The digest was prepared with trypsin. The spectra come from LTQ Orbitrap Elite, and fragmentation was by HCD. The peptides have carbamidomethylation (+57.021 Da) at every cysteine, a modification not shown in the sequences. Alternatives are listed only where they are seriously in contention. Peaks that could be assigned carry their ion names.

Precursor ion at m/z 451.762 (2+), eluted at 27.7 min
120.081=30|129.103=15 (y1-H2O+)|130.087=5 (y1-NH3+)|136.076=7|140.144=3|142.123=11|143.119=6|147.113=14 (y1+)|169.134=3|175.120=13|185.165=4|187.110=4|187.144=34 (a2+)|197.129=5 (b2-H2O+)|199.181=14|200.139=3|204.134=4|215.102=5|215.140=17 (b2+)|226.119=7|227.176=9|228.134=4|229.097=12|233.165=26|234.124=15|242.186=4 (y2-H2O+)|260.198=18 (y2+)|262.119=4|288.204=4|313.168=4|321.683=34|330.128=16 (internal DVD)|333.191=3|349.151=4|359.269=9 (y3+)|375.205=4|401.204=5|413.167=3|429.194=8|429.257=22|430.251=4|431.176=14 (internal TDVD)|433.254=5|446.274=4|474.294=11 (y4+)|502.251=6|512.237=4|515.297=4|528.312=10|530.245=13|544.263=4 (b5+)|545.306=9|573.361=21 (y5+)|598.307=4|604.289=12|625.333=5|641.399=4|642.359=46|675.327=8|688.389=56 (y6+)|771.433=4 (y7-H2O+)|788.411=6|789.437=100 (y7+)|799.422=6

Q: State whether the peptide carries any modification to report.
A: No, none to report.

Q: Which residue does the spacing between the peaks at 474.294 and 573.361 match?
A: Peak-to-peak difference 99.067; matches valine (V), residue mass 99.068.

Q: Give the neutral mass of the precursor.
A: The value is 901.509 Da, the product of (m/z − 1.00728) and 2.

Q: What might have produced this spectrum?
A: ITDVDVLK (99%)